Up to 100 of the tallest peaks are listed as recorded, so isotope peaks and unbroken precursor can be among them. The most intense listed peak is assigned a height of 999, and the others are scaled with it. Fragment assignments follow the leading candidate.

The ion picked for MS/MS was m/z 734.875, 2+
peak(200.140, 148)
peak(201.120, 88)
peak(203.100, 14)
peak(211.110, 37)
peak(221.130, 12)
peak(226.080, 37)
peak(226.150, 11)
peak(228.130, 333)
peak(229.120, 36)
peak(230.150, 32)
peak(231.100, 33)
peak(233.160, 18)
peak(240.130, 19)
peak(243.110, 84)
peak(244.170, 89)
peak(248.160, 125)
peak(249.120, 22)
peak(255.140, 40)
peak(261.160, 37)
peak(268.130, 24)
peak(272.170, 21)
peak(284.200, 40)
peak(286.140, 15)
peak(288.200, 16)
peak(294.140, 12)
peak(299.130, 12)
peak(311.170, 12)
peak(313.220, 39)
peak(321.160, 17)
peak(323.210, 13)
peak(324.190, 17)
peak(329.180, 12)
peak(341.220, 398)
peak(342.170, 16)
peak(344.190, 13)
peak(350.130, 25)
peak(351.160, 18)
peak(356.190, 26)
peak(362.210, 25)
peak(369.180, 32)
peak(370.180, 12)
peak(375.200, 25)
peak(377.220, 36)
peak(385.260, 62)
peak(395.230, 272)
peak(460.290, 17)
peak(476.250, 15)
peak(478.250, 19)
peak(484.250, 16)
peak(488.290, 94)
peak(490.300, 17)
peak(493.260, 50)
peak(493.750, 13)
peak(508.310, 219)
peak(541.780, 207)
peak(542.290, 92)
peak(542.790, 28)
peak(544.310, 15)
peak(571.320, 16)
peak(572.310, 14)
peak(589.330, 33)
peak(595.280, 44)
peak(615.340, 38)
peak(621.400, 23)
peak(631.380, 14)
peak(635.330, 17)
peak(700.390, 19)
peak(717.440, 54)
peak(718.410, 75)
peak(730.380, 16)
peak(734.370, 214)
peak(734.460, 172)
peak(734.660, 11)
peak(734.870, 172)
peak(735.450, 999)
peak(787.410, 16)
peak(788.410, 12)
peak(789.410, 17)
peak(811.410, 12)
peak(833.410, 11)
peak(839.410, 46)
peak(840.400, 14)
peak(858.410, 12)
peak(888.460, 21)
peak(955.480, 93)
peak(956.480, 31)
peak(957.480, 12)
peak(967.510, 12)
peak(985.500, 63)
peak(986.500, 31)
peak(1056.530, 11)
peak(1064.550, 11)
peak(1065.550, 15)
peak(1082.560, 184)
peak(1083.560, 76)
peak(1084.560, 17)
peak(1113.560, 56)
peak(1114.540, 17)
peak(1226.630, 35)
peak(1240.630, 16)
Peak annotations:
244.170: y2 +PK
488.290: y4 +PF
730.380: y6 +NQ
787.410: y7 +G
888.460: y8 +T
985.500: y9 +P
493.260: y9++
1082.560: y10 +P
541.780: y10++
1240.630: y12 +GT
229.120: b2 +EV
286.140: b3 +G
967.510: y9-H2O
484.250: y9-H2O++
1064.550: y10-H2O
1065.550: y10-NH3
211.110: b2-H2O
268.130: b3-H2O
369.180: b4-H2O
201.120: a2
595.280: internal-PPTGNQ
370.180: b4-H2O 13C
788.410: y7 13C
986.500: y9 13C
1083.560: y10 13C
1084.560: y10 13C2
Candidate sequences: {"EVGTPPTGNQPFPK": "moderate", "EVGTPPTGNQFPPK": "very weak"}
Measured neutral mass: 1467.735 Da

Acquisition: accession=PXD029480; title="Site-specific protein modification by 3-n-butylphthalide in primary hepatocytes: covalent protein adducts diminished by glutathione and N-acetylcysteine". Sample from Rattus norvegicus. The protease here was trypsin. Instrument of acquisition: Q Exactive HF-X.